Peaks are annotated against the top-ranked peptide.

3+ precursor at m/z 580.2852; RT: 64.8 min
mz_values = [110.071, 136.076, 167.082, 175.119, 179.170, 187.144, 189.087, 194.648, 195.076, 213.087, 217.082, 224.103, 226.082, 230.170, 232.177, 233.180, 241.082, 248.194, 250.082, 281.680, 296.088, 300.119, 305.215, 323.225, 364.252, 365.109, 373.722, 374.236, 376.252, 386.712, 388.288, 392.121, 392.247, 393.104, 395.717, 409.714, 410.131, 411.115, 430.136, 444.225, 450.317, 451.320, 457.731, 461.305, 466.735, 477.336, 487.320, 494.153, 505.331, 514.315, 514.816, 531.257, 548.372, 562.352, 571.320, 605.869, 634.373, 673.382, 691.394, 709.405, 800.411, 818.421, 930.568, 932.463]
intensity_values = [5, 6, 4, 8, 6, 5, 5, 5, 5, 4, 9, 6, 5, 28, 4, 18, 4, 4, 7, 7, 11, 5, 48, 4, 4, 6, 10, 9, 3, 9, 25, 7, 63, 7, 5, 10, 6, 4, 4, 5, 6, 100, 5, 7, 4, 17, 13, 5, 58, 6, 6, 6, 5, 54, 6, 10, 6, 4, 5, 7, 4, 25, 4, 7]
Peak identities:
451.320: y1 +K[TMTpro]
709.405: y3 +EE
392.247: b1 +[TMTpro]-S
505.331: b2 +L
634.373: b3 +E
562.352: y2-H2O
281.680: y2-H2O++
691.394: y3-H2O
487.320: b2-H2O
818.421: b5-H3PO4
932.463: b6-H3PO4
364.252: a1
477.336: a2
392.121: LES[Phospho]-H2O internal
410.131: LES[Phospho] internal
305.215: tag ion
Candidates, best first: {"[TMTpro]-SLES[Phospho]DNEEK[TMTpro]": "99%"}
PTMs: a TMTpro tag on the N-terminus, phosphorylation on S4 and a TMTpro tag on K9 | Share of listed intensity explained: 56% | Bonds covered: 5 of 8 | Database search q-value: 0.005 | Species: Homo sapiens

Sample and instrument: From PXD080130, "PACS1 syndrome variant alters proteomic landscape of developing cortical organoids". The sample was prepared from Homo sapiens. Conditions of this sample: material: cortical organoids. The sample was digested using trypsin. Recorded with HCD fragmentation (instrument: Orbitrap Fusion Lumos).